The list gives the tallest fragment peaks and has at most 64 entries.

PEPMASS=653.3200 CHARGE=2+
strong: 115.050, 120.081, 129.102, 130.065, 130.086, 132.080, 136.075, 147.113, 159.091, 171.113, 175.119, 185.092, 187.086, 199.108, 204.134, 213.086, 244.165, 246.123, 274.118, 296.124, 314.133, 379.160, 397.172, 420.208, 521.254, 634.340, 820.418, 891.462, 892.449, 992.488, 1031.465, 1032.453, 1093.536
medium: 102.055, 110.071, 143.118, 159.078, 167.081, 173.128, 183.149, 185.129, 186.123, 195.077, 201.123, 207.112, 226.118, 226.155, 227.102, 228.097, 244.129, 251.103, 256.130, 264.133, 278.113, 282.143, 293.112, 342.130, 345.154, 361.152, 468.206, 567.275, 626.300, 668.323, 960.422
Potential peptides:
1. DPTTAWLTSEGK	likely
2. DPTTAWITSEGK	long shot
Fragment matches, taking the likeliest candidate: 102.055 immonium E; 129.102 y1-H2O; 130.086 y1-NH3; 147.113 y1; 159.091 immonium W; 185.092 a2; 186.123 y2-H2O; 195.077 b2-H2O; 204.134 y2; 213.086 b2; 296.124 b3-H2O; 314.133 b3; 397.172 b4-H2O; 420.208 y4; 468.206 b5-H2O; 521.254 y5; 634.340 y6; 820.418 y7; 891.462 y8; 992.488 y9; 1093.536 y10

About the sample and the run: Taxon: Glycine max. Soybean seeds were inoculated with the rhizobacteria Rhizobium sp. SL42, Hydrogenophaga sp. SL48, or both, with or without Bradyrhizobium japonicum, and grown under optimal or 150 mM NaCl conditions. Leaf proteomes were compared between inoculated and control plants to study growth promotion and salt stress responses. Sample conditions: material: leaf; setting: growth chamber, vermiculite; time: 28 days after planting. The protease here was trypsin. Data acquired on Q Exactive HF.